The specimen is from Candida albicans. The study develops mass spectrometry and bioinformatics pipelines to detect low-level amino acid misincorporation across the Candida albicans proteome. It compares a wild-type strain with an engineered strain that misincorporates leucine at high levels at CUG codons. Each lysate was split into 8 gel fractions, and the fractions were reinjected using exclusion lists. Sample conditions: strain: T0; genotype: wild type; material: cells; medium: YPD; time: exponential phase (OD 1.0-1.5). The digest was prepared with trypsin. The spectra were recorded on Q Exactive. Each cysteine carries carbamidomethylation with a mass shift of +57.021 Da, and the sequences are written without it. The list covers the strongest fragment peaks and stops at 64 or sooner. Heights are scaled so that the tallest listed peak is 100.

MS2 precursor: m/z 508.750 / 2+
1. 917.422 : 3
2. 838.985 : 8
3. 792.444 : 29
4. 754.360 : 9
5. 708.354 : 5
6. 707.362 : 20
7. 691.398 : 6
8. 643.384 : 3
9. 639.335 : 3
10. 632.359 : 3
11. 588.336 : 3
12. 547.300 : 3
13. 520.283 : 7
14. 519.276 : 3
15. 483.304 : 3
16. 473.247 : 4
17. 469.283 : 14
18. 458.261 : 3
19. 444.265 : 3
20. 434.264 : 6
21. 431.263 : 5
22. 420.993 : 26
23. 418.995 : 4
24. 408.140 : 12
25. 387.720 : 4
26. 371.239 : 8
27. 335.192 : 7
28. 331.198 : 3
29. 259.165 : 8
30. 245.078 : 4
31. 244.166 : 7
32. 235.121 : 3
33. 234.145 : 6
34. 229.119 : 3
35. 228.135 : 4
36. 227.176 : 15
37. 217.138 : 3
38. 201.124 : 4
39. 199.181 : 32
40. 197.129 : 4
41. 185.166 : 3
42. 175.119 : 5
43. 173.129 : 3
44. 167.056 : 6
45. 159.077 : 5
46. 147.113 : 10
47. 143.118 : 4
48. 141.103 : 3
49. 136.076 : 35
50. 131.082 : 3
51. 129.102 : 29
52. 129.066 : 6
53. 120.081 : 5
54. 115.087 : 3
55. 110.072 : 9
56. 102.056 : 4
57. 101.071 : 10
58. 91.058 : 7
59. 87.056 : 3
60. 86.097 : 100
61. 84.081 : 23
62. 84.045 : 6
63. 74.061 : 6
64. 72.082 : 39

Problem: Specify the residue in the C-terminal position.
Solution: Lysine (K).

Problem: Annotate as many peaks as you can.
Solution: 147.11 -> y1+ | 234.15 -> y2+ | 639.34 -> y5+ | 754.36 -> y6+ | 917.42 -> y7+ | 129.10 -> y1-H2O+ | 408.14 -> internal-YDE | 72.08 -> V immonium | 84.05 -> E-H2O immonium | 84.08 -> K-NH3 immonium | 86.10 -> L/I immonium | 102.06 -> E immonium | 136.08 -> Y immonium

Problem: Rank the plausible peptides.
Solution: VYDEYISK
Probability correct: 98%
Alternatives: none close

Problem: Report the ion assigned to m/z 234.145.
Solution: The peak at m/z 234.145 is y2+: the last 2 residues (SK), charge 1+.

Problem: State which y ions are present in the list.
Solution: y1, y2, y5, y6 and y7.

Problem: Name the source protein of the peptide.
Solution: DUF1749-domain-containing protein (CAALFM_C302090CA, A0A1D8PJC7), residues 178 to 185.